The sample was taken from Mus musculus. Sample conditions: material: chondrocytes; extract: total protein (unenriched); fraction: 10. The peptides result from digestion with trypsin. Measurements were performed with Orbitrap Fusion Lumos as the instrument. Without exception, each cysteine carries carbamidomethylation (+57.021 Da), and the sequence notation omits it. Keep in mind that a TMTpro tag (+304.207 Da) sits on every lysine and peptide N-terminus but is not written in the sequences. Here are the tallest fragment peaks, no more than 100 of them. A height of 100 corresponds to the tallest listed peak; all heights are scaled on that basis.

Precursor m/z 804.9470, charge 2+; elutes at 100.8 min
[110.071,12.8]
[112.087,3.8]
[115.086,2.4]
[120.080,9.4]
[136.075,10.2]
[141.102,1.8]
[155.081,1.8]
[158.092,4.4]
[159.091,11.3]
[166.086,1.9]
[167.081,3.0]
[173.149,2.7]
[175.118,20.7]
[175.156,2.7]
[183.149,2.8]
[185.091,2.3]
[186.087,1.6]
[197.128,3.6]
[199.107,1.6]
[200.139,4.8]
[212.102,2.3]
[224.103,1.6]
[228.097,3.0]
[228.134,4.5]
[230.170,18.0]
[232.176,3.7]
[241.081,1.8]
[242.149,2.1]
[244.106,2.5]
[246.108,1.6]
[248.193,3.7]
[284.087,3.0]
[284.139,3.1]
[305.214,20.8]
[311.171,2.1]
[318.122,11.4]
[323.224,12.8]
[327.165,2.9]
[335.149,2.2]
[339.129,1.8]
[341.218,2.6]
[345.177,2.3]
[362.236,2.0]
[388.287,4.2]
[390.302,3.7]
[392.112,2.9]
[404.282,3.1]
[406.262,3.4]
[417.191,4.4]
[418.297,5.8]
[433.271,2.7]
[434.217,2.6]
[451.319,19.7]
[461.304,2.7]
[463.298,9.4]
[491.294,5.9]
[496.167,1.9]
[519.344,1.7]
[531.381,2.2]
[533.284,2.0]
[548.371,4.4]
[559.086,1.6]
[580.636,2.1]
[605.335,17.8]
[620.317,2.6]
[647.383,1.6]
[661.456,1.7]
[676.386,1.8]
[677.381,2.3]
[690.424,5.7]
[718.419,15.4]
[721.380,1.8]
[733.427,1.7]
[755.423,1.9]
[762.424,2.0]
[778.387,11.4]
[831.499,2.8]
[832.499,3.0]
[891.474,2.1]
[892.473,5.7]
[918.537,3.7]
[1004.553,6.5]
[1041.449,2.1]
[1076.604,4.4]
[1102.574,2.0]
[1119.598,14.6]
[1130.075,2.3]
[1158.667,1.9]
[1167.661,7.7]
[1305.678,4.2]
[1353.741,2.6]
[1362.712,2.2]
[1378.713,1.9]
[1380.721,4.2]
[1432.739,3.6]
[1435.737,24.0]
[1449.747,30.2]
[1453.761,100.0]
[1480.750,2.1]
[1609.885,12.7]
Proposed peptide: WNLISASVVCR
Reliability: 99%
Calculated mass: 1607.8778 Da
Error: +1.0 ppm
From protein: Lysyl oxidase homolog 4 (Loxl4, Q924C6)
Measured neutral mass: 1607.879 Da
Residues whose order the peaks leave open: none
What each peak is:
112.087,immonium R-17
158.092,y1-17
159.091,immonium W
175.118,y1
228.097,int. SAS-18
246.108,int. SAS
305.214,intact tag
318.122,y2-17
335.149,y2
341.218,int. NLI
345.177,int. SASV
417.191,y3-17
434.217,y3
463.298,a1
491.294,b1
533.284,y4
605.335,b2
620.317,y5
690.424,a3
718.419,b3
778.387,y7
831.499,b4
891.474,y8
918.537,b5
1004.553,y9
1076.604,b7